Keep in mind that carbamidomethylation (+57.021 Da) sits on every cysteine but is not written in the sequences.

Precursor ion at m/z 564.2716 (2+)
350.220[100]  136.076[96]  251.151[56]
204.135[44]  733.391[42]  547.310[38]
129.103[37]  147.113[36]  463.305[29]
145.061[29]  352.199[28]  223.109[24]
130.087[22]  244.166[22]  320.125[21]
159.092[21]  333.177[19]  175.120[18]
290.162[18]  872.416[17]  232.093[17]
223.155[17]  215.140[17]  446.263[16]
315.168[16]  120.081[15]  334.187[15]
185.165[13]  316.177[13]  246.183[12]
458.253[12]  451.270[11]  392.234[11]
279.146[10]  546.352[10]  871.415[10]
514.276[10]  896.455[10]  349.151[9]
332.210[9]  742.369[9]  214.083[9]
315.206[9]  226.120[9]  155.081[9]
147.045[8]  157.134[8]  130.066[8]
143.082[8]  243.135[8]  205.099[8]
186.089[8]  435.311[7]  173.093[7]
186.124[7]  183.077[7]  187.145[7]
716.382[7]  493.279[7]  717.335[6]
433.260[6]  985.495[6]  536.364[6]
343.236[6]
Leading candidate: SGSYWTLEGK
Reliability: 99%
Other candidates: none
Chemical formula: C51H74N12O17
Monoisotopic mass: 1126.5295 Da
Error: -0.7 ppm
Source protein: Vitellogenin domain-containing protein (A0A8R2AMY0)
Neutral mass: 1126.529 Da
Annotation: {"Imm-Y": 136.08, "y2": 204.14, "y6": 733.39, "y5": 547.31, "y1-H2O": 129.10, "y1": 147.11, "b2": 145.06, "y1-NH3": 130.09, "Imm-W": 159.09, "y3": 333.18, "b3": 232.09, "y4": 446.26, "y3-H2O": 315.17, "y7": 896.46, "b3-H2O": 214.08, "y2-H2O": 186.12}

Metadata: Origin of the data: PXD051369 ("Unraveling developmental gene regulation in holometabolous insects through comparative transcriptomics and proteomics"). This one is from Bombyx mori. Recorded for this sample: material: whole animal; time: pupa, day 3 post-pupation; stage: pupa. Digestion enzyme: trypsin. Instrument = Orbitrap Exploris 480; fragmentation = HCD.